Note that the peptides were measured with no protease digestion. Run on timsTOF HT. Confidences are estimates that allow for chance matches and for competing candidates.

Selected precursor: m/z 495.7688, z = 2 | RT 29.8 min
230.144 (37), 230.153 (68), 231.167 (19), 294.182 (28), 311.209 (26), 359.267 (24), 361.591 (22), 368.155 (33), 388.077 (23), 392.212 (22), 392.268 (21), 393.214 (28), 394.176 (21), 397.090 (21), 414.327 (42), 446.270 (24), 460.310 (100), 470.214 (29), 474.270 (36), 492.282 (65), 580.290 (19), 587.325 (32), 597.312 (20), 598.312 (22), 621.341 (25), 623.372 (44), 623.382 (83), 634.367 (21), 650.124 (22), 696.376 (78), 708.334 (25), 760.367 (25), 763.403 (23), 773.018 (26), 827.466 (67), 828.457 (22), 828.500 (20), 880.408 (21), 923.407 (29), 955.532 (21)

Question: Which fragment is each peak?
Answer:
- y(2) +VL, 231.167
- y(3) +K, 359.267
- y(4) +T, 460.310
- y(5) +Y, 623.372
- y(7) +GF, 827.466
- b(3) +YGF, 368.155
- b(6) +YTK, 760.367
- YTK internal, 393.214

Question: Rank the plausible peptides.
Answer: YGFYTKVL
Estimated confidence: 99%
Next best: n/a

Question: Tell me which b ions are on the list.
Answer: b3 and b6.

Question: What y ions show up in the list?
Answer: y2, y3, y4, y5 and y7.